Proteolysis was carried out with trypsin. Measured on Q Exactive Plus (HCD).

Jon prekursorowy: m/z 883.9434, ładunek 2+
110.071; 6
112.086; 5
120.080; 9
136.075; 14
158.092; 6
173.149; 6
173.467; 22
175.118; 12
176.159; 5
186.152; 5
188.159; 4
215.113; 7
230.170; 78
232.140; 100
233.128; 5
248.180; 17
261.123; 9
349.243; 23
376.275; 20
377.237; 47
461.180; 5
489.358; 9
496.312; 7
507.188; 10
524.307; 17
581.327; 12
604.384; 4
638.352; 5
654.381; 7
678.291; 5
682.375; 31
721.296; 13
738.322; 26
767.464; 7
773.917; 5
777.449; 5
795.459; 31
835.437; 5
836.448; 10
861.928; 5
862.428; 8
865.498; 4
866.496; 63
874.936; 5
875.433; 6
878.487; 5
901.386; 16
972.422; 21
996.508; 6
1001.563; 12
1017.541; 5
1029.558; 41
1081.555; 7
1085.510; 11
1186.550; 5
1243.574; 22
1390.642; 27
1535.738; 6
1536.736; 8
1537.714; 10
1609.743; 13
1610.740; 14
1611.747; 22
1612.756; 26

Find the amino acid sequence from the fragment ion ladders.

The precursor m/z of 883.9434 at charge 2+ translates to a neutral mass of 1765.872 Da.

y ions: C-terminus first, starting mass water plus a proton (19.018):
y1 175.118: +156.100 = R
y2 232.140: +57.022 = G
y(n) 738.322: +506.182 = a gap, not read here
y(n) 901.386: +163.064 = Y
y(n) 972.422: +71.036 = A
y(n) 1085.510: +113.088 = L/I
y(n) 1186.550: +101.040 = T
y(n) 1243.574: +57.024 = G
y(n) 1390.642: +147.068 = F
Subtract the last y ion from the whole peptide (MH+): 376.24 = F with the terminal +229.16

Reading the b ions from the N-terminus, with a proton (1.007) as the start:
b1 377.237: +376.230 = F with the terminal +229.16
b2 524.307: +147.070 = F
b3 581.327: +57.020 = G
b4 682.375: +101.048 = T
b5 795.459: +113.084 = L/I
b6 866.496: +71.037 = A
b7 1029.558: +163.062 = Y
b(n) 1535.738: +506.180 = a gap, not read here
Spacing between the final b ion and MH+ minus water: 213.13 = a gap that may be G + R, or N + V (this step gives no order)

Result: (+229.16)-FFGTLAY[506.180 Da]GR, incomplete where a mass is shown. L stands for leucine or isoleucine, which have the same mass.

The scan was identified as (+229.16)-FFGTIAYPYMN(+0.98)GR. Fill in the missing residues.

Gap 506.180 -> PYMN(+0.98) (506.184)
The peptide's calculated mass is 1765.870 Da.

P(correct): 0.99
Peak labels:
112.086 imm. R-17
120.080 imm. F
136.075 imm. Y
158.092 y1-17
175.118 y1
215.113 y2-17
230.170 tag ion
232.140 y2
233.128 int(YP-28)
261.123 int(YP)
349.243 a1
377.237 b1
461.180 y4-17
496.312 a2
507.188 int(PYMN(+0.98))
524.307 b2
581.327 b3
654.381 a4
682.375 b4
721.296 y6-17
738.322 y6
767.464 a5
777.449 b5-18
795.459 b5
866.496 b6
874.936 precursor-18(2+)
875.433 precursor-17(2+)
901.386 y7
972.422 y8
1001.563 a7
1029.558 b7
1085.510 y9
1186.550 y10
1243.574 y11
1390.642 y12
1535.738 b11
1536.736 b11 iso1